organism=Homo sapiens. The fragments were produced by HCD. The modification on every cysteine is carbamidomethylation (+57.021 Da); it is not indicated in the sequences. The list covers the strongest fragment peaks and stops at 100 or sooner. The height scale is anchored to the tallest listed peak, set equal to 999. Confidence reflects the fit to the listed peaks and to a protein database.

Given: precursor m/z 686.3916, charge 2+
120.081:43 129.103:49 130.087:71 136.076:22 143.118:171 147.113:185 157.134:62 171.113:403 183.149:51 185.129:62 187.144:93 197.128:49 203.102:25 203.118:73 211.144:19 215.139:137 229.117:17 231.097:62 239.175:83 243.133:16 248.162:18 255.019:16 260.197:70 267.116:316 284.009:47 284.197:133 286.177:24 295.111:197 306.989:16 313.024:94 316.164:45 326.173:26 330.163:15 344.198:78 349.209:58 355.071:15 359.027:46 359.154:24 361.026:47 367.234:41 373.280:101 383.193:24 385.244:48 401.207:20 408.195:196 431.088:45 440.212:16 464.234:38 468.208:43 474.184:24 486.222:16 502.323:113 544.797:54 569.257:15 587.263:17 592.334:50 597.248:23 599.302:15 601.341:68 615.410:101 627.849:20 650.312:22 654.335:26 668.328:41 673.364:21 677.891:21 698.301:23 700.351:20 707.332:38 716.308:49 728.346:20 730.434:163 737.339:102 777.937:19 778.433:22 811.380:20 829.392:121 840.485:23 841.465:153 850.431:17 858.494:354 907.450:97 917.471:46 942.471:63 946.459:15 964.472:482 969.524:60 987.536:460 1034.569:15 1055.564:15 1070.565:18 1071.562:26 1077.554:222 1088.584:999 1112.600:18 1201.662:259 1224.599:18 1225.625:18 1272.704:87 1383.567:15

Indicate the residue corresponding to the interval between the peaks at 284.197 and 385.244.
Gap of 101.047 observed, consistent with residue mass 101.048 for threonine (T).

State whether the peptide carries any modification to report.
No, there is none to report.

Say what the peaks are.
{"y(1)-H2O+": 129.103, "y(1)-NH3+": 130.087, "a(2)+": 143.118, "y(1)+": 147.113, "int. AI-CO": 157.134, "b(2)+": 171.113, "int. AI": 185.129, "int. IT-CO": 187.144, "int. IT-H2O": 197.128, "int. TE-CO": 203.102, "int. IT": 215.139, "int. DL": 229.117, "int. TE": 231.097, "int. LE": 243.133, "y(2)+": 260.197, "b(3)+": 284.197, "int. AIT": 286.177, "int. TEQ": 359.154, "b(4)-H2O+": 367.234, "y(3)+": 373.280, "b(4)+": 385.244, "int. TEQD": 474.184, "int. EQDL": 486.222, "y(4)+": 502.323, "y(9)++": 544.797, "y(10)-H2O++": 592.334, "y(10)++": 601.341, "y(5)+": 615.410, "y(11)-H2O++": 627.849, "y(6)+": 730.434, "y(7)-H2O+": 840.485, "y(7)-NH3+": 841.465, "y(7)+": 858.494, "y(8)-H2O+": 969.524, "y(8)+": 987.536, "y(9)-H2O+": 1070.565, "y(9)-NH3+": 1071.562, "y(9)+": 1088.584, "y(10)+": 1201.662, "y(11)+": 1272.704}

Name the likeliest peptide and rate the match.
VAITEQDLELIK
Confidence in the match: 0.99

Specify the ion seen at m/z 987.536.
The identity of the m/z 987.536 peak is y(8)+: the last 8 residues (EQDLELIK), charge 1+.

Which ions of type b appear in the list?
b2, b3 and b4.

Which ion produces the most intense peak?
The m/z 1088.584 peak is y(9)+, meaning the last 9 residues (TEQDLELIK), charge 1+.